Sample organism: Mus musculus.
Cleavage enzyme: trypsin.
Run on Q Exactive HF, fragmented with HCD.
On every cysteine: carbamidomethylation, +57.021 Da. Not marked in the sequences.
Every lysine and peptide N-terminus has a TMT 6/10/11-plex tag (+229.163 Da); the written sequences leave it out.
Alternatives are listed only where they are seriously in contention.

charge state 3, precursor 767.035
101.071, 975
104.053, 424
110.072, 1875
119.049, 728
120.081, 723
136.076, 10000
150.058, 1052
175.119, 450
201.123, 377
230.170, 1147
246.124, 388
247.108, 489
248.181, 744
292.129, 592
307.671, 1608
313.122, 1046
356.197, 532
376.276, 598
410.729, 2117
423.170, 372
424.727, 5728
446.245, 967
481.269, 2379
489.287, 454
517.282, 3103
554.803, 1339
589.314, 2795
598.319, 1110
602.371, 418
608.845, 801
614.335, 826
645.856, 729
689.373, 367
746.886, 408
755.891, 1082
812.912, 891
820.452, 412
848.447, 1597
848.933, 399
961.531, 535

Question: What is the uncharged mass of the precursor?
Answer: First m/z − 1.00728, then × 3: 2298.083 Da.

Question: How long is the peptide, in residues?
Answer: It has 18 residues.

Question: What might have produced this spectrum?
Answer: SEAPPHIFSISDNAYQYM
How sure: 0.99

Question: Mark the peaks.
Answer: 101.071 imm(Q), 104.053 imm(M), 110.072 imm(H), 120.081 imm(F), 136.076 imm(Y), 150.058 y1, 201.123 int SI, 230.170 whole tag, 292.129 int YQ, 313.122 y2, 423.170 y3-18, 424.727 b6^2+, 446.245 b2, 481.269 b7^2+, 489.287 a3, 517.282 b3, 554.803 b8^2+, 589.314 b9-18^2+, 598.319 b9^2+, 614.335 b4, 645.856 b10-18^2+, 689.373 b11-18^2+, 746.886 b12-18^2+, 755.891 b12^2+, 812.912 b13^2+, 820.452 a6, 848.447 b6, 961.531 b7

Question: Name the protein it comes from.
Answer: Myosin-6 (Myh6, Q02566), residues 148 to 165; the same sequence is also encoded elsewhere (other genes: 1).

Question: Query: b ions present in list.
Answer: b2, b3, b4, b6, b7, b8, b9, b12 and b13.

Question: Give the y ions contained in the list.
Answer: y1 and y2.

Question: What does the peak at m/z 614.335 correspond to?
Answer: m/z 614.335 is due to b4, that is, the first 4 residues (SEAP), charge 1+.